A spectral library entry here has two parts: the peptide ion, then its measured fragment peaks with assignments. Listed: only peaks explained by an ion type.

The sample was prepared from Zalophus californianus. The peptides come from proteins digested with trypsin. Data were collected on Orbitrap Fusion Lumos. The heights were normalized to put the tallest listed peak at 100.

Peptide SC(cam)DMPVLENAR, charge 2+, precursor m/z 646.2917
mz[133.044]=1.1 Imm-C(cam)
mz[158.093]=1.3 y1-NH3
mz[169.134]=4.1 internal PV-CO
mz[175.120]=5.9 y1
mz[197.129]=4.3 internal PV
mz[220.076]=5.0 a2
mz[246.158]=2.2 y2
mz[248.071]=15.1 b2
mz[276.066]=6.7 internal C(cam)D
mz[310.215]=1.8 internal PVL
mz[343.174]=2.1 y3-NH3
mz[345.089]=1.5 b3-H2O
mz[360.201]=8.0 y3
mz[363.099]=61.1 b3
mz[399.729]=2.9 y7++
mz[407.108]=1.6 internal C(cam)DM
mz[439.256]=2.2 internal PVLE
mz[489.245]=7.4 y4
mz[585.302]=1.3 y5-NH3
mz[602.329]=13.0 y5
mz[624.336]=1.0 internal PVLENA
mz[701.397]=7.7 y6
mz[780.438]=1.2 y7-H2O
mz[781.426]=5.1 y7-NH3
mz[798.450]=100.0 y7
mz[912.466]=1.1 y8-NH3
mz[929.490]=15.2 y8
mz[1027.495]=1.3 y9-NH3
mz[1044.517]=23.2 y9
Conf.: secure, 99%

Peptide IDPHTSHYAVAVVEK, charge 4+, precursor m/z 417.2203
mz[110.071]=33.8 Imm-H
mz[129.102]=47.1 y1-H2O
mz[130.086]=36.6 y1-NH3
mz[136.076]=100.0 Imm-Y
mz[147.113]=60.4 y1
mz[201.124]=26.2 a2
mz[229.120]=19.7 b2
mz[258.145]=47.7 y2-H2O
mz[270.181]=12.0 internal VAV
mz[276.156]=27.0 y2
mz[375.225]=34.9 y3
mz[394.692]=17.0 b7++
mz[476.220]=11.3 b8++
mz[511.744]=21.3 b9++
mz[545.336]=20.7 y5
mz[560.260]=27.3 internal PHTSH
Conf.: secure, 99%

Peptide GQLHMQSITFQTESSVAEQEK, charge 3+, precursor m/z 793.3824
mz[101.071]=20.3 Imm-Q
mz[110.071]=11.4 Imm-H
mz[120.081]=95.3 Imm-F
mz[129.102]=12.1 y1-H2O
mz[147.114]=12.1 y1
mz[173.129]=14.2 internal SI-CO
mz[186.088]=16.2 b2
mz[201.124]=9.1 internal SI
mz[212.104]=17.2 internal QT-H2O
mz[213.088]=11.5 internal TE-H2O
mz[215.139]=25.8 internal IT
mz[221.129]=40.8 internal TF-CO
mz[230.115]=11.0 internal QT
mz[231.098]=8.8 internal TE
mz[240.099]=13.0 internal EQ-H2O
mz[249.123]=17.8 internal TF
mz[258.110]=17.0 internal EQ
mz[258.145]=23.6 y2-H2O
mz[276.134]=20.0 internal FQ
mz[377.183]=10.7 internal TFQ
mz[386.205]=23.6 y3-H2O
mz[387.191]=24.5 y3-NH3
mz[397.167]=9.8 internal HMQ
mz[404.215]=21.6 y3
mz[408.239]=11.7 a4
mz[436.232]=30.3 b4
mz[515.247]=19.7 y4-H2O
mz[533.258]=34.1 y4
mz[567.272]=33.3 b5
mz[604.297]=70.0 y5
mz[695.334]=36.0 b6
mz[703.363]=23.3 y6
mz[764.356]=19.3 b7-H2O
mz[782.367]=44.4 b7
mz[790.400]=41.7 y7
mz[877.433]=100.0 y8
mz[895.441]=30.2 b8
mz[978.487]=53.4 b9-H2O
mz[988.464]=13.2 y9-H2O
mz[996.499]=28.8 b9
mz[1006.475]=42.7 y9
mz[1107.521]=56.4 y10
mz[1125.558]=14.2 b10-H2O
mz[1218.559]=16.7 y11-NH3
Conf.: secure, 99%

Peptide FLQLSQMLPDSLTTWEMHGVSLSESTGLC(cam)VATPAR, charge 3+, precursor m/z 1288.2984
mz[101.071]=53.7 Imm-Q
mz[110.072]=17.2 Imm-H
mz[120.081]=40.9 Imm-F
mz[175.120]=20.6 y1
mz[214.156]=16.6 internal LQ-CO
mz[216.099]=33.6 internal SQ
mz[233.166]=65.1 a2
mz[242.151]=44.2 internal LQ
mz[261.161]=51.0 b2
mz[300.121]=19.8 internal PDS
mz[311.173]=20.8 internal QLS-H2O
mz[326.183]=13.8 y3-NH3
mz[329.184]=22.3 internal QLS
mz[343.211]=41.2 y3
mz[347.141]=23.4 internal SQM
mz[389.221]=100.0 b3
mz[413.209]=14.2 internal LPDS
mz[427.236]=11.1 y4-NH3
mz[444.260]=21.6 y4
mz[460.227]=15.3 internal LSQM
mz[502.306]=16.6 b4
mz[515.297]=21.6 y5
mz[614.366]=11.7 y6
mz[774.398]=23.9 y7
mz[848.439]=18.1 b7
mz[944.506]=25.7 y9
mz[1045.546]=13.9 y10
mz[1132.586]=33.1 y11
mz[1261.630]=14.9 y12
mz[1348.664]=40.5 y13
mz[1442.689]=11.0 y27-H2O++
mz[1451.708]=32.9 y27++
mz[1452.202]=86.8 y27++ M+1
mz[1461.749]=14.5 y14
mz[1548.781]=60.8 y15
mz[1647.848]=14.1 y16
mz[1704.871]=60.3 y17
mz[1841.934]=29.4 y18
mz[1972.969]=10.3 y19
mz[1973.979]=15.0 y19 M+1
Conf.: secure, 99%